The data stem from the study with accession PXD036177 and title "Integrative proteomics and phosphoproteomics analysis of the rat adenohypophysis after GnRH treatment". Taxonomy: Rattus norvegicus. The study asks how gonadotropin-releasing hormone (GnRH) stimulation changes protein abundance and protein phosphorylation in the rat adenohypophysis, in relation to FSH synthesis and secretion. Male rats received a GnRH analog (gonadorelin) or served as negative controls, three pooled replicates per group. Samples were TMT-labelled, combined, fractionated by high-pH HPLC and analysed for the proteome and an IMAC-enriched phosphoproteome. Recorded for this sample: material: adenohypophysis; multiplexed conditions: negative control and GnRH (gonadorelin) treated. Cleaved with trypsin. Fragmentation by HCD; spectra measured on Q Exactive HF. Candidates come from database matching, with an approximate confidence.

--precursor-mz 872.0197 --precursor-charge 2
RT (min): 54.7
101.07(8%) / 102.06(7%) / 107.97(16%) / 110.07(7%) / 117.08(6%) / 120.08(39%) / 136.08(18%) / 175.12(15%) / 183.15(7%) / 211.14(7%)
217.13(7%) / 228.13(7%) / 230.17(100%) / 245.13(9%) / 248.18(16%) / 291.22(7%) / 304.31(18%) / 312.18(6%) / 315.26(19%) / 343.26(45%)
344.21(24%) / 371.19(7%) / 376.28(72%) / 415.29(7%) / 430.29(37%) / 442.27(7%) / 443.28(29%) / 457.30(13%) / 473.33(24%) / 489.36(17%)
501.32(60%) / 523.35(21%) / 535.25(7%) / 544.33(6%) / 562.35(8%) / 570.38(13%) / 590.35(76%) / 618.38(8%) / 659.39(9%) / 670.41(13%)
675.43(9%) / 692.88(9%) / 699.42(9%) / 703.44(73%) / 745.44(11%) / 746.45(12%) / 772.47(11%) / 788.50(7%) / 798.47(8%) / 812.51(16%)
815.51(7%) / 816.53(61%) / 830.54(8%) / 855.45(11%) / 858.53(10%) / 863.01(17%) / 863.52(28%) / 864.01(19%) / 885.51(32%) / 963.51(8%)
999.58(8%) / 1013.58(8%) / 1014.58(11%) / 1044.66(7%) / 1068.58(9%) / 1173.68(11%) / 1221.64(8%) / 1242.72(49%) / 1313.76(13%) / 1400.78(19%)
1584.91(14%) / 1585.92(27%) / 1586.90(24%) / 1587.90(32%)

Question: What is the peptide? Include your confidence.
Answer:
#1 (tmt)-LSAPFISQFFK(tmt)	0.99

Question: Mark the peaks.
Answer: whole tag = 230.17, y1 = 376.28, b3 = 501.32, y8 = 1242.72, b1 = 343.26, F immonium = 120.08, b2 = 430.29, y5 = 885.51, a3 = 473.33, y2 = 523.35, y10 = 1400.78, a1 = 315.26, parent-H2O++ = 863.01, y3 = 670.41, y9 = 1313.76, b5 = 745.44, b6 = 858.53, a6 = 830.54, Q immonium = 101.07, y4 = 798.47

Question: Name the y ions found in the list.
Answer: y1, y2, y3, y4, y5, y8, y9 and y10.

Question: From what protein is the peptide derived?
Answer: Adenosine kinase (Adk, Q64640), residues 213 to 223.

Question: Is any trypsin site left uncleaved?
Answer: It has none.